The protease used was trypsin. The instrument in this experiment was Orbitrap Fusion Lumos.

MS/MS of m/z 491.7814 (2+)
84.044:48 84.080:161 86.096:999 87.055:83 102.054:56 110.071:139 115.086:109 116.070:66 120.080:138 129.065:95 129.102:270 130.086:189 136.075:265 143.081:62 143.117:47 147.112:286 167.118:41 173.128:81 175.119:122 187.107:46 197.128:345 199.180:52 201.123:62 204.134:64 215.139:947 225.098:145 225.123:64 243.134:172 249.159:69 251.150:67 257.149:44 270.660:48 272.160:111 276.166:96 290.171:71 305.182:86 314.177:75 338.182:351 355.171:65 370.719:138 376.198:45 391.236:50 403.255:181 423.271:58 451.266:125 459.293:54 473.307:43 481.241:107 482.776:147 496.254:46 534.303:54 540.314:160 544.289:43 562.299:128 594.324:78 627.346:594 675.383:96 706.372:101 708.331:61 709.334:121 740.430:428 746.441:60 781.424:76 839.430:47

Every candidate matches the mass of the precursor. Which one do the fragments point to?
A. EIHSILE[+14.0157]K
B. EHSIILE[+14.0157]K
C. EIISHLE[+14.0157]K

Answer: C

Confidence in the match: fairly high
Identified fragments:
  86.096 imm(L/I)
  215.139 a2+
  627.346 y5+
  740.430 y6+
  338.182 internal-ISH
  147.112 y1+
  129.102 y1-H2O+
  130.086 y1-NH3+
  403.255 y3+
  243.134 b2+
  84.080 imm(K-NH3)
  540.314 y4+
  482.776 p-H2O++
  225.098 internal-SH
  110.071 imm(H)
  370.719 y6++
  562.299 b5-H2O+
  451.266 internal-IISH
  272.160 y2-H2O+
  481.241 internal-SHLE[+14.0157]
  675.383 b6-H2O+
  173.128 internal-IS-CO
  314.177 y5++
  290.171 y2+
  251.150 internal-HL
  225.123 b2-H2O+
  201.123 internal-IS
  102.054 a1+
  270.660 y4++
  84.044 imm(E-H2O)
  257.149 internal-LE[+14.0157]